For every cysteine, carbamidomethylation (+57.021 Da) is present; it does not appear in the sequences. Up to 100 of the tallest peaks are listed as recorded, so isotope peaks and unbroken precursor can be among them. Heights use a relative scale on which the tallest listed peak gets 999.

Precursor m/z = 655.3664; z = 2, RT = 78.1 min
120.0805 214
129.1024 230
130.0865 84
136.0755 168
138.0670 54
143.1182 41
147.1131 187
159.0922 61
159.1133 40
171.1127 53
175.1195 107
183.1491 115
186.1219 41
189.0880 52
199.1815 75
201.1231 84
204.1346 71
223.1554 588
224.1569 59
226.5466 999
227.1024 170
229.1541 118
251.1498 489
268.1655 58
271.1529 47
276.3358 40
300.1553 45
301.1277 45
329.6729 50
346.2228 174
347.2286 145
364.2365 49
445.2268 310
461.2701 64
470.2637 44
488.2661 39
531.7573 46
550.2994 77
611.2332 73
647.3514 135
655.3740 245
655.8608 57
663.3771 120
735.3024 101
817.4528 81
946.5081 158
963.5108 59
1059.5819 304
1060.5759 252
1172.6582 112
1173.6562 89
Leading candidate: HLLEGIWNSLK
Posterior probability: 0.99
Formula: C61H96N16O16; Backbone bonds with an ion: 9 of 10; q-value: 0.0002; Protein match: Aldo/keto reductase (CBS1_02535, A0ABX5QQV1); Residues: 97-107; Order not fixed by the main ion series: S9-L10
Explained peaks:
  147.11 y1
  461.27 y4
  647.35 y5
  817.45 y7
  946.51 y8
  1059.58 y9
  1172.66 y10
  251.15 b2
  364.24 b3
  550.30 b5
  663.38 b6
  963.51 b8
  129.10 y1-H2O
  130.09 y1-NH3
  346.22 b3-H2O
  223.16 a2
  143.12 int. GI-CO
  171.11 int. GI
  201.12 int. SL
  300.16 int. LEG
  301.13 int. WN
  159.09 immonium W
  224.16 a2 iso1
  1060.58 y9 iso1
  1173.66 y10 iso1

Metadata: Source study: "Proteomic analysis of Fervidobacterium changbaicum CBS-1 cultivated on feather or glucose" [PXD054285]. The material is from Fervidobacterium changbaicum. The sample: strain: CBS-1; genome: CP026721. The enzyme used for digestion was trypsin. The mass spectrometer was Orbitrap Exploris 480.